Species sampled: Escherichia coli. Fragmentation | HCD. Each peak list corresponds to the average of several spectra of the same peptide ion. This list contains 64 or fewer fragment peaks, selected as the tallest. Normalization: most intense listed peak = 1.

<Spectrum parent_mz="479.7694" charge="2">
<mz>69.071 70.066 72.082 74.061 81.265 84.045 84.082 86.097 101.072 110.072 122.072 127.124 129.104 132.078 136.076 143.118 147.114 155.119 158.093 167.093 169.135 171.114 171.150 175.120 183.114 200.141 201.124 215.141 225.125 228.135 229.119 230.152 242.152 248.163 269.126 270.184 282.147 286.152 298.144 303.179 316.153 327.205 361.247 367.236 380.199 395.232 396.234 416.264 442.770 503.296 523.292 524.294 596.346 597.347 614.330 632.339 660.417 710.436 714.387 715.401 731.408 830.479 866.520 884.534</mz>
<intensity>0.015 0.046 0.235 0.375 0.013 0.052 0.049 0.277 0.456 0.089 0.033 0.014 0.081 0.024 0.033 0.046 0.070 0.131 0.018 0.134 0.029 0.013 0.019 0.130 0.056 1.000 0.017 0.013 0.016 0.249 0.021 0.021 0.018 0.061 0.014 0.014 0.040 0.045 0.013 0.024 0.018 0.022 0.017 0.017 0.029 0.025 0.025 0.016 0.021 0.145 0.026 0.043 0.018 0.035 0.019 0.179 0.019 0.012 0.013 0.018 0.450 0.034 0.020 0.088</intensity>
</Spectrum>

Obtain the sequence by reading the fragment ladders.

Since the precursor at m/z 479.7694 has charge 2+, its neutral mass is 957.524 Da.

y series | from C-terminus | start H2O + H+ (19.018):
y1 175.120: +156.102 = R
y2 303.179: +128.059 = Q
y3 416.264: +113.085 = L/I
y4 503.296: +87.032 = S
y5 632.339: +129.043 = E
y6 731.408: +99.069 = V
y7 830.479: +99.071 = V
The gap from the last y ion to the whole peptide (MH+) is 128.05, which corresponds to perhaps Q, or A + G (order unknown)

b series from the N-terminal end, starting value H+ (1.007):
b2 228.135: +227.128 = perhaps A + R, or L/I + N, or Q + V (order unknown)
b3 327.205: +99.070 = V

These steps get as far as [128.05]VVESLQR, leaving the gaps open. Mass does not tell L from I, so L stands for either.

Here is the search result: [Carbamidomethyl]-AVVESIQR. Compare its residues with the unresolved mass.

Gap 128.05 -> [Carbamidomethyl]-A (128.059)
The peptide's calculated mass is 957.524 Da.

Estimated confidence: very high
Assignments: y1 = 175.12 | y2 = 303.18 | y3 = 416.26 | y4 = 503.30 | y5 = 632.34 | y6 = 731.41 | y7 = 830.48 | b2 = 228.14 | b3 = 327.21 | y1-NH3 = 158.09 | y2-NH3 = 286.15 | y5-H2O = 614.33 | y6-NH3 = 714.39 | a1 = 101.07 | a2 = 200.14 | int. SI-H2O = 183.11 | int. SI = 201.12 | int. VE = 229.12 | int. IQ = 242.15 | int. VES-H2O = 298.14 | int. VES = 316.15 | V immonium = 72.08 | E-H2O immonium = 84.05 | L/I immonium = 86.10